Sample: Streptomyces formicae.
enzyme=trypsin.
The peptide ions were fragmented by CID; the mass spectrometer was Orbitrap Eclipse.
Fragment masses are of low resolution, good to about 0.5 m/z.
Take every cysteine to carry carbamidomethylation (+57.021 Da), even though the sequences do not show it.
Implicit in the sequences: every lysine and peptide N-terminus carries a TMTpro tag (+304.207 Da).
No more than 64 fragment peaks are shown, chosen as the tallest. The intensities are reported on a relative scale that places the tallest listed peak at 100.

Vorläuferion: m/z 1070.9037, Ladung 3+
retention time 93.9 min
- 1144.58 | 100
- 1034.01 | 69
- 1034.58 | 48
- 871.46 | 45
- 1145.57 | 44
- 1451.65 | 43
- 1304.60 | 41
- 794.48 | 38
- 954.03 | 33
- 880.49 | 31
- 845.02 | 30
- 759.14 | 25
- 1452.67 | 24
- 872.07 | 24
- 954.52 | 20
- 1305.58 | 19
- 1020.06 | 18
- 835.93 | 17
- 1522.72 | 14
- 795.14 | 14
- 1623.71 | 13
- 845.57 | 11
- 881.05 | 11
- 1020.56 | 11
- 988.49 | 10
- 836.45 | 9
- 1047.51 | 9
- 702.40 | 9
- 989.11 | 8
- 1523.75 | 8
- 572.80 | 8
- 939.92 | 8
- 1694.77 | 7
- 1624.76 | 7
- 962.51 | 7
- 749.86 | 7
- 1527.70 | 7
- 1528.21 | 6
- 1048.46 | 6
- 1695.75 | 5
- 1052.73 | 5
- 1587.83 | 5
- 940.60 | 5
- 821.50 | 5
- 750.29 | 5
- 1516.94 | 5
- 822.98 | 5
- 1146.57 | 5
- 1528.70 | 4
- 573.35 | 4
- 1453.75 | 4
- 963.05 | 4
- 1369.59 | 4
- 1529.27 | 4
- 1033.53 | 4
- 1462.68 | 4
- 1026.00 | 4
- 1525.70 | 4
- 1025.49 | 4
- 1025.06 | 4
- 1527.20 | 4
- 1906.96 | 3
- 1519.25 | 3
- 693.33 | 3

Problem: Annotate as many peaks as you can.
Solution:
m/z 573.35: y5
m/z 821.50: y7 +FT
m/z 1047.51: y9 +PE
m/z 1144.58: y10 +P
m/z 572.80: y10++
m/z 1304.60: y11 +C
m/z 1451.65: y12 +F
m/z 1522.72: y13 +A
m/z 1623.71: y14 +T
m/z 1694.77: y15 +A
m/z 702.40: b7++
m/z 1516.94: b8 +L
m/z 759.14: b8++
m/z 1587.83: b9 +A
m/z 794.48: b9++
m/z 845.02: b10++ +T
m/z 880.49: b11++ +A
m/z 1906.96: b12 +F
m/z 954.03: b12++
m/z 1034.01: b13++ +C
m/z 1462.68: b21++
m/z 1519.25: b22++ +L
m/z 835.93: b10-H2O++
m/z 871.46: b11-H2O++
m/z 1025.06: b13-H2O++
m/z 1048.46: y9 iso1
m/z 1145.57: y10 iso1
m/z 1305.58: y11 iso1
m/z 1452.67: y12 iso1
m/z 1523.75: y13 iso1
m/z 1624.76: y14 iso1
m/z 1695.75: y15 iso1

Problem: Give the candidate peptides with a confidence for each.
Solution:
1. SKIEYSSLATAFCPPEFTVGELR | 99%

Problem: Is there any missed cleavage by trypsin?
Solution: 1, C-terminal to K2.

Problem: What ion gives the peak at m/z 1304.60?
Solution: Ion y11 is the peak at m/z 1304.60: the last 11 residues (CPPEFTVGELR), charge 1+.

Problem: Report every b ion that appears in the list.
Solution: b7, b8, b9, b10, b11, b12, b13, b21 and b22.

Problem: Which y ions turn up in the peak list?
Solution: y5, y7, y9, y10, y11, y12, y13, y14 and y15.